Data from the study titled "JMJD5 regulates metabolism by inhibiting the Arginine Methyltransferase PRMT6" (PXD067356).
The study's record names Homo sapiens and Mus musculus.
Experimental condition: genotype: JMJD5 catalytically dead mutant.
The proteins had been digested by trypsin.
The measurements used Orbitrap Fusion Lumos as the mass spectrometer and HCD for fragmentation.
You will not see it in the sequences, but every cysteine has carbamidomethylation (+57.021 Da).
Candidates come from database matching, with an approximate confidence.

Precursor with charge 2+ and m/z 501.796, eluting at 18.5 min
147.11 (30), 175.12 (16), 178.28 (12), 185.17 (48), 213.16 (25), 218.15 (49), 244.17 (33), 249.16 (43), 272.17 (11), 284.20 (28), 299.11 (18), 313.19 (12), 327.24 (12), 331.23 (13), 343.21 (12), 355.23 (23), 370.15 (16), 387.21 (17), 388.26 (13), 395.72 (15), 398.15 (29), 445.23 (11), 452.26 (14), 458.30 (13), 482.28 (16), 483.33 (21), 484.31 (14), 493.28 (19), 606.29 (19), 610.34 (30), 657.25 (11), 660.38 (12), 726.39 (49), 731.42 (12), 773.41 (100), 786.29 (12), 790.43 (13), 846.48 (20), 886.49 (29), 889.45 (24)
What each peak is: y1 (175.12) | a2 (185.17) | b2 (213.16) | y2 (272.17) | y3 (343.21) | y6-NH3++ (387.21) | y6++ (395.72) | y7++ (452.26) | y4-NH3 (482.28) | parent-NH3++ (493.28) | y5-NH3 (610.34) | b5 (660.38) | b6 (731.42) | y6-NH3 (773.41) | y6 (790.43) | y7-NH3 (886.49)
Best candidate: VLYQRAPR
Estimated confidence: very strong
Mods: none
Monoisotopic mass: 1001.5770 Da
Intensity explained: 43%
Bonds covered: 5 of 7
Precursor neutral mass: 1001.577 Da
Residues the ladder does not order: Y3-R5